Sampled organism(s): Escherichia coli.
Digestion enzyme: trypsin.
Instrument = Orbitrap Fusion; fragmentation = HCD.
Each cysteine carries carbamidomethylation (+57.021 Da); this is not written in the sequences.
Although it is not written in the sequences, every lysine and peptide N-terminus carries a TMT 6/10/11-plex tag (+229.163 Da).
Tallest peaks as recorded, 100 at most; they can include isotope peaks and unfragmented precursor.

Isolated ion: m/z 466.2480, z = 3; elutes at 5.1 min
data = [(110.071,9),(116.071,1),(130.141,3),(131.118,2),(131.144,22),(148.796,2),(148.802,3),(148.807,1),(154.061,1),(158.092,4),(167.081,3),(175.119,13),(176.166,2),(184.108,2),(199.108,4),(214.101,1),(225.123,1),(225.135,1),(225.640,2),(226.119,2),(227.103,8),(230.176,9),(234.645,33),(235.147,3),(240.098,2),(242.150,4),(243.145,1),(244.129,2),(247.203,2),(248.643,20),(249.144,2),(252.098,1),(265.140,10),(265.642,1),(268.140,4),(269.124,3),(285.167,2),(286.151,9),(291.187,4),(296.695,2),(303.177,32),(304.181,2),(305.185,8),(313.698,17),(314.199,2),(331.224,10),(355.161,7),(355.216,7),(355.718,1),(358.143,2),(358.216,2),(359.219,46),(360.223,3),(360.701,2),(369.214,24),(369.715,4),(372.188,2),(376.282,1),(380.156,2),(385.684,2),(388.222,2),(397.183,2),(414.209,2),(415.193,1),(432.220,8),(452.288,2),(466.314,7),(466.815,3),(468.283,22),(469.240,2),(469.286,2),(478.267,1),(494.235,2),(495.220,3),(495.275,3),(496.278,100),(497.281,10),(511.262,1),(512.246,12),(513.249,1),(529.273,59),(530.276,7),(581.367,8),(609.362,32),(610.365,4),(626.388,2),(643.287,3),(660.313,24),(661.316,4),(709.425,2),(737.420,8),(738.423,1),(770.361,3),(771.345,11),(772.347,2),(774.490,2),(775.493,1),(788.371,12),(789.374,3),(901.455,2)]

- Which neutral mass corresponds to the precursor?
  1395.722 Da. Working: subtract the proton mass 1.00728 from the m/z, then multiply by 3.

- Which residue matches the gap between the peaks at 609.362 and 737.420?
  Measured gap 128.058 versus residue mass 128.059: a match to glutamine (Q).

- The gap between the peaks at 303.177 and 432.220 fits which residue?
  Taking the difference yields 129.043, in agreement with glutamate (E), residue mass 129.043.

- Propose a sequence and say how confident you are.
  EHLQMPEQR
Conf.: confident

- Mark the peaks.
  - 110.071: Imm-H
- 130.141: tag reporter
- 131.144: tag reporter
- 158.092: y1-NH3
- 175.119: y1
- 199.108: internal PE-CO
- 227.103: internal PE
- 242.150: internal LQ
- 248.643: b2++
- 249.144: b2++ iso1
- 265.140: y4++
- 265.642: y4++ iso1
- 285.167: y2-H2O
- 286.151: y2-NH3
- 303.177: y2
- 304.181: y2 iso1
- 305.185: b3++
- 331.224: a1
- 355.161: internal PEQ
- 358.143: internal MPE
- 359.219: b1
- 360.223: b1 iso1
- 360.701: b4-NH3++
- 369.214: b4++
- 369.715: b4++ iso1
- 385.684: y6-H2O++
- 414.209: y3-H2O
- 415.193: y3-NH3
- 432.220: y3
- 468.283: a2
- 469.286: a2 iso1
- 478.267: b2-H2O
- 496.278: b2
- 497.281: b2 iso1
- 511.262: y4-H2O
- 512.246: y4-NH3
- 513.249: y4-NH3 iso1
- 529.273: y4
- 530.276: y4 iso1
- 581.367: a3
- 609.362: b3
- 610.365: b3 iso1
- 643.287: y5-NH3
- 660.313: y5
- 661.316: y5 iso1
- 709.425: a4
- 737.420: b4
- 738.423: b4 iso1
- 770.361: y6-H2O
- 771.345: y6-NH3
- 772.347: y6-NH3 iso1
- 788.371: y6
- 789.374: y6 iso1
- 901.455: y7

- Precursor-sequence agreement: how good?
  Theory gives m/z 466.2450; the error is then +6.4 ppm.